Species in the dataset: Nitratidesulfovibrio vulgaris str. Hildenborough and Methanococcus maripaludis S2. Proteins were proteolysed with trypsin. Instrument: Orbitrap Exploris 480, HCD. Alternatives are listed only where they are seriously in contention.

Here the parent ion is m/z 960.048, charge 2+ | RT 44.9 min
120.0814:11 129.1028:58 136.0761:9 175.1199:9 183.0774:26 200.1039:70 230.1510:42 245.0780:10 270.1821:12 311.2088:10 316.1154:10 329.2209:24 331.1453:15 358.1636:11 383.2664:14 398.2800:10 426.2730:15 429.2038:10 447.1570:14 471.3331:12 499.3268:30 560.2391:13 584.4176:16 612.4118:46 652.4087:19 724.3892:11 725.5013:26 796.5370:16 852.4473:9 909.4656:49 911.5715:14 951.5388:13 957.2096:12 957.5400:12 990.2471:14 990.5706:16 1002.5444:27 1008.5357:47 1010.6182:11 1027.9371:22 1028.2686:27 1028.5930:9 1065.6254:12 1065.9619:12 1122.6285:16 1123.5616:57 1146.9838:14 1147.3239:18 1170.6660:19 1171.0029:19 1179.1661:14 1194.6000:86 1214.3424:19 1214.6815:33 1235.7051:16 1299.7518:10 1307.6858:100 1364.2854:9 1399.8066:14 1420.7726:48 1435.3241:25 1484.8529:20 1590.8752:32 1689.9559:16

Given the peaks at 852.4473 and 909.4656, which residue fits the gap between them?
The spacing comes out at 57.0183. That corresponds to glycine (G), residue mass 57.0215.

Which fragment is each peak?
y1+ (175.1199) | y6+ (724.3892) | y7+ (852.4473) | y8+ (909.4656) | y9+ (1008.5357) | y10+ (1123.5616) | y11+ (1194.6000) | y12+ (1307.6858) | y13+ (1420.7726) | y15+ (1590.8752) | y16+ (1689.9559) | b2+ (230.1510) | b3+ (329.2209) | b5+ (499.3268) | b6+ (612.4118) | b7+ (725.5013) | b8+ (796.5370) | b9+ (911.5715) | b3-H2O+ (311.2088) | a5+ (471.3331) | a6+ (584.4176) | precursor-NH3++ (951.5388) | int(QA) (200.1039) | int(VGL) (270.1821) | int(QAM) (331.1453) | int(VGLI) (383.2664) | int(KVGL) (398.2800) | imm(F) (120.0814)

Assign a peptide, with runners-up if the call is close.
- TKVGLILADVGQAMFLSR: 99%

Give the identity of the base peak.
The peak at m/z 1307.6858 belongs to y12+, i.e. the last 12 residues (LADVGQAMFLSR), charge 1+.